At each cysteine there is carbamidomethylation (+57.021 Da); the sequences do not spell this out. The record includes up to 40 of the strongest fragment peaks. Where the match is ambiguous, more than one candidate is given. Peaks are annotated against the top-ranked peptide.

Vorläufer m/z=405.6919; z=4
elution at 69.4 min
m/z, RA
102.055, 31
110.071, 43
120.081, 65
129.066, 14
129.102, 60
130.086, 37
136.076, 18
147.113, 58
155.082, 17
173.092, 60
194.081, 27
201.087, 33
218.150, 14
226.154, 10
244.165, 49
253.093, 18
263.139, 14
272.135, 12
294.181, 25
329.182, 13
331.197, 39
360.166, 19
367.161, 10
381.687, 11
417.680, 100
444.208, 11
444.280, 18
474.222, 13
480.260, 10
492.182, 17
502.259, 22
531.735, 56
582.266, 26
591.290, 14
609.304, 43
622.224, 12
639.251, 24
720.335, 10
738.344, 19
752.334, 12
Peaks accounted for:
y1+ +K: 147.113
y2+ +A: 218.150
b2+ +RD: 272.135
b4+ +FY: 582.266
b5++ +H: 360.166
b6++ +D: 417.680
b7++ +L: 474.222
b8++ +D: 531.735
y1-H2O+: 129.102
y1-NH3+: 130.086
y3-H2O+: 329.182
y4-NH3+: 444.208
internal EA-CO: 173.092
internal EA: 201.087
internal HD: 253.093
imm E: 102.055
imm H: 110.071
imm F: 120.081
imm Y: 136.076
Candidate: RDFYHDLDPNEAK 99%
Calculated monoisotopic mass: 1618.7376 Da
Explained intensity: 62%
Backbone bonds with an ion: 8 of 12
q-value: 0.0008
Protein match: Heat shock 70 kDa protein 12A (HSPA12A, O43301)
Position in protein: 119-131
Taxon: Homo sapiens
Cleavage: one end was not made by the enzyme

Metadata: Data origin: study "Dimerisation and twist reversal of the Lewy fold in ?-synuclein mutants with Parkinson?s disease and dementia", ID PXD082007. Origin (species): Homo sapiens. Sample details: material: brain; extract: sarkosyl-insoluble fraction; method: label-free LC-MS/MS, Q Exactive Plus. Peptides were generated by digestion with trypsin. Frag. method: HCD.